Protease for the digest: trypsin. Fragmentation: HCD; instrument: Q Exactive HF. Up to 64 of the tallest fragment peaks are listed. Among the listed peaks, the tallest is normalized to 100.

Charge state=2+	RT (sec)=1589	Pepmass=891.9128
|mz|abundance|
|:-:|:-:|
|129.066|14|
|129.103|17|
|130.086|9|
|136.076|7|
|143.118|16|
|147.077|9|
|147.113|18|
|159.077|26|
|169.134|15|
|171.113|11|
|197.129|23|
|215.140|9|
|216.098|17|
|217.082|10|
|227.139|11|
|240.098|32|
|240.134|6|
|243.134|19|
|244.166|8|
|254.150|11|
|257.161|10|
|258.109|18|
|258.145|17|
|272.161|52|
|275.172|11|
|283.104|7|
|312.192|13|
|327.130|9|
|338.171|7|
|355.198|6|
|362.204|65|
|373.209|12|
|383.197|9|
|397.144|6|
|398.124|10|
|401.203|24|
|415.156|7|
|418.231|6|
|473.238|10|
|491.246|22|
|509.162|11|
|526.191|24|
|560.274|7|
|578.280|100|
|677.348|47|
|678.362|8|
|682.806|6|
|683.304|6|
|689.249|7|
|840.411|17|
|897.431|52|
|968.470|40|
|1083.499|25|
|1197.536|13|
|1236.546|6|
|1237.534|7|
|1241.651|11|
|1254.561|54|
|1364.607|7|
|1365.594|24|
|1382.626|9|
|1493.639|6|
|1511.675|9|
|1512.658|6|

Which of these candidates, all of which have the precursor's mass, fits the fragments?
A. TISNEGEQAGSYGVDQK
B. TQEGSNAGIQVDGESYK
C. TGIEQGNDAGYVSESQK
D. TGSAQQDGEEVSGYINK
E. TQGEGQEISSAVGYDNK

Answer C: TGIEQGNDAGYVSESQK.

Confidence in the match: 0.99
Identified fragments: 129.066 (int AG), 129.103 (y1-H2O+), 130.086 (y1-NH3+), 136.076 (Imm-Y), 143.118 (int GI-CO), 147.113 (y1+), 159.077 (b2+), 171.113 (int GI), 215.140 (int IE-CO), 216.098 (int SQ), 217.082 (int SE), 240.098 (int EQ-H2O), 243.134 (int IE), 244.166 (a3+), 254.150 (b3-H2O+), 257.161 (y2-H2O+), 258.109 (int EQ), 258.145 (y2-NH3+), 272.161 (b3+), 275.172 (y2+), 362.204 (y3+), 373.209 (a4+), 383.197 (b4-H2O+), 401.203 (b4+), 415.156 (int QGND), 473.238 (y4-H2O+), 491.246 (y4+), 560.274 (y5-H2O+), 578.280 (y5+), 677.348 (y6+), 682.806 (y13-H2O++), 683.304 (b7-NH3+), 840.411 (y7+), 897.431 (y8+), 968.470 (y9+), 1083.499 (y10+), 1197.536 (y11+), 1236.546 (y12-H2O+), 1237.534 (y12-NH3+), 1254.561 (y12+), 1364.607 (y13-H2O+), 1365.594 (y13-NH3+), 1382.626 (y13+), 1493.639 (y14-H2O+), 1511.675 (y14+)